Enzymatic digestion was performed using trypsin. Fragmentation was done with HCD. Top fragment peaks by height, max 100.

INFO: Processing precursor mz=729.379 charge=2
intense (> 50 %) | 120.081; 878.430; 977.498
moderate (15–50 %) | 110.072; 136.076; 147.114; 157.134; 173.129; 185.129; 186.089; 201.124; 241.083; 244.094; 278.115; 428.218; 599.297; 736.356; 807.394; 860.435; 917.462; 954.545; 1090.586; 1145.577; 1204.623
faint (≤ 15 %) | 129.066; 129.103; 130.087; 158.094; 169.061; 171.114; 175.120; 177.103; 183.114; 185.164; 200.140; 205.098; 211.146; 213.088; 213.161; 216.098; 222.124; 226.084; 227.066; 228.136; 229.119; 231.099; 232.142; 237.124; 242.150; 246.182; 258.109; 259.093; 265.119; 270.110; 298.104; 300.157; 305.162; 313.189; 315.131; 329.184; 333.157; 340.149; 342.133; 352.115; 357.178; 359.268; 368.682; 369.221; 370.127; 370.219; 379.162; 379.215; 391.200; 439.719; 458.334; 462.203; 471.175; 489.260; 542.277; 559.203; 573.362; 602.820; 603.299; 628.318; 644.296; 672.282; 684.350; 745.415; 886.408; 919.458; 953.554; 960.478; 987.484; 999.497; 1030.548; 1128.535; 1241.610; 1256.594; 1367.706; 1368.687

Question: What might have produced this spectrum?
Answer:
1. ALQDLGN[+0.9840]GDDVLVK (secure, 99%)

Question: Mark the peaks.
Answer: [(129.103, "y1-H2O+"), (130.087, "y1-NH3+"), (147.114, "y1+"), (157.134, "a2+"), (185.129, "b2+"), (246.182, "y2+"), (313.189, "b3+"), (357.178, "internal LQD"), (359.268, "y3+"), (428.218, "b4+"), (458.334, "y4+"), (573.362, "y5+"), (628.318, "y12-H2O++"), (745.415, "y7+"), (860.435, "y8+"), (917.462, "y9+"), (1030.548, "y10+"), (1128.535, "y11-NH3+"), (1145.577, "y11+"), (1256.594, "y12-NH3+"), (1368.687, "y13-H2O+")]

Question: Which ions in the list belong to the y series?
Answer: y1, y2, y3, y4, y5, y7, y8, y9, y10 and y11.